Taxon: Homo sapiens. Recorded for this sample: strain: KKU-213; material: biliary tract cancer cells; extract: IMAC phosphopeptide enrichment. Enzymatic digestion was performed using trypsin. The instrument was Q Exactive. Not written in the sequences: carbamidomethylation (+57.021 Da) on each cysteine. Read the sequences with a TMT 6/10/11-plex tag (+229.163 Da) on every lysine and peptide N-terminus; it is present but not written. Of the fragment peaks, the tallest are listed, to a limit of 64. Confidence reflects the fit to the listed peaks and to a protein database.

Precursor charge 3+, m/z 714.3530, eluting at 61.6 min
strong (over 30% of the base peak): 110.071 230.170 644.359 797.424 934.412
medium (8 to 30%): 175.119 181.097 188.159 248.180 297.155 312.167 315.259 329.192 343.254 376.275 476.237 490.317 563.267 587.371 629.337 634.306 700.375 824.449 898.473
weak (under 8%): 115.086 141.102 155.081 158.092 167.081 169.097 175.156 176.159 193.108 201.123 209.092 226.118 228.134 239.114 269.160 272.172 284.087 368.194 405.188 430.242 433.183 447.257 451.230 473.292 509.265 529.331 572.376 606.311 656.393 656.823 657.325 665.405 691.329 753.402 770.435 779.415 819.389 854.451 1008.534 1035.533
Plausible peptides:
- IWDPT[+79.9663]PSHTPAGAATPGR (prob. 80%)
- IWDPTPS[+79.9663]HTPAGAATPGR (prob. 15%)
Too few site-determining ions to place the modification firmly.
Precursor neutral mass: 2140.037 Da
Assigned peaks for the first candidate: 175.119 [y1+], 329.192 [y3+], 430.242 [y4+], 629.337 [y7+], 700.375 [y8+], 797.424 [y9+], 898.473 [y10+], 1035.533 [y11+], 343.254 [b1+], 529.331 [b2+], 644.359 [b3+], 158.092 [y1-NH3+], 312.167 [y3-NH3+], 779.415 [y9-H2O+], 509.265 [y11-H2O++], 824.449 [b5-H3PO4+], 1008.534 [b7-H3PO4+], 315.259 [a1+], 141.102 [int PA-CO], 155.081 [int PG], 169.097 [int PA], 226.118 [int PAG], 239.114 [int HT], 297.155 [int PAGA], 368.194 [int PAGAA], 110.071 [immonium H], 230.170 [whole tag]